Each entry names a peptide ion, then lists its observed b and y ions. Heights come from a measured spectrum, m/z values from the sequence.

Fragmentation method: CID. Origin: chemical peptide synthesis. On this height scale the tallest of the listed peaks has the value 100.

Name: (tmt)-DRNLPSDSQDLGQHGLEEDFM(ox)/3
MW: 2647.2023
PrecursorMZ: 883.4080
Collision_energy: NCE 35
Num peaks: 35
308.174 1 b3(2+)
313.122 5 y2
345.197 4 b1
364.716 3 b4(2+)
514.272 55 b7(2+)
557.191 3 y4
615.341 1 b3
621.817 8 b9(2+)
679.331 100 b10(2+)
686.234 3 y5
728.425 5 b4
735.873 22 b11(2+)
764.384 10 b12(2+)
767.828 4 y13(2+)
799.318 3 y6
828.413 64 b13(2+)
856.339 27 y7
896.942 19 b14(2+)
925.453 10 b15(2+)
960.899 3 y17(2+)
981.995 21 b16(2+)
993.398 12 y8
1027.537 13 b7
1046.516 23 b17(2+)
1111.038 10 b18(2+)
1114.569 3 b8
1152.514 5 y20(2+)
1168.551 53 b19(2+)
1178.478 8 y10
1242.628 23 b9
1291.562 14 y11
1357.655 5 b10
1406.589 1 y12
1621.680 8 y14
1655.819 3 b13

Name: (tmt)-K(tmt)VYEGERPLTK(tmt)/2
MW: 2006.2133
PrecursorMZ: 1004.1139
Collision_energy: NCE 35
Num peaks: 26
376.276 12 y1
477.323 8 y2
515.316 1 y7(2+)
582.837 1 b6(2+)
587.428 42 b1
590.407 2 y3
660.887 9 b7(2+)
661.369 5 y9(2+)
686.497 29 b2
687.460 59 y4
709.414 3 b8(2+)
765.956 7 b9(2+)
816.480 18 b10(2+)
843.561 53 y5
849.560 21 b3
972.604 100 y6
978.602 77 b4
1029.625 77 y7
1035.624 3 b5
1158.668 12 y8
1164.667 46 b6
1320.768 27 b7
1321.731 47 y9
1420.800 31 y10
1530.904 2 b9
1631.952 4 b10

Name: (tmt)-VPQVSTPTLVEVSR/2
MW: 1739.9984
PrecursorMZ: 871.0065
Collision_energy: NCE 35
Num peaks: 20
329.239 27 b1
361.219 3 y3
490.262 2 y4
554.350 4 b3
589.330 1 y5
653.418 5 b4
706.891 9 y13(2+)
740.450 3 b5
841.498 6 b6
900.515 16 y8
1001.563 5 y9
1039.599 1 b8
1088.595 19 y10
1152.683 2 b9
1187.663 10 y11
1251.751 2 b10
1315.722 2 y12
1380.794 3 b11
1412.774 100 y13
1566.894 1 b13